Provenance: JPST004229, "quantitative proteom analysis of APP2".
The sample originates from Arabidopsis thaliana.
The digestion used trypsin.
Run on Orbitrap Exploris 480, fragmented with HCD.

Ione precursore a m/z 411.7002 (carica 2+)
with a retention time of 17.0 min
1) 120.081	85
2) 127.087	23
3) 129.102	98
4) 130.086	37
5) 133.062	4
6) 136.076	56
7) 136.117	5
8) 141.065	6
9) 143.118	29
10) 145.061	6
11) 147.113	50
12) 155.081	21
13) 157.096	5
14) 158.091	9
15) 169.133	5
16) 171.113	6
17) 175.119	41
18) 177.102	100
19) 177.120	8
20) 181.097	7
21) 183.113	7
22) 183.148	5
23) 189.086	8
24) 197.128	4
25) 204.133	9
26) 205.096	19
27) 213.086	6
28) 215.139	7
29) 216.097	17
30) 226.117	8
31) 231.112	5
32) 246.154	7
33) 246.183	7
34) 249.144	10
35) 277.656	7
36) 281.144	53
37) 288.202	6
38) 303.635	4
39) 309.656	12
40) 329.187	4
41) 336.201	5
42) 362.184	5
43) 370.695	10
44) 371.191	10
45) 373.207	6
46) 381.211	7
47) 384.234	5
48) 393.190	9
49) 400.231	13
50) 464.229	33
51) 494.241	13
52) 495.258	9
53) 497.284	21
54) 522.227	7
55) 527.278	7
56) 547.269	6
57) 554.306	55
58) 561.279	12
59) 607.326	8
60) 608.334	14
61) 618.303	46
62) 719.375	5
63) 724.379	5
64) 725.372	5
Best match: GFGPAM[Oxidation]AR [very strong, 99%]
Mass error: +0.5 ppm
Share of listed intensity explained: 48%
Backbone bonds with an ion: 6 of 7
Neutral mass: 821.386 Da
Residues whose order the peaks leave open: G1-F2
Labelled peaks:
120.081	immonium F
158.091	y1-NH3
175.119	y1
177.102	a2
205.096	b2
226.117	GPA internal
246.154	y2
249.144	y5-CH4SO++
277.656	y6-CH4SO++
281.144	y5++
309.656	y6++
393.190	y3
400.231	y4-CH4SO
464.229	y4
497.284	y5-CH4SO
554.306	y6-CH4SO
561.279	y5
618.303	y6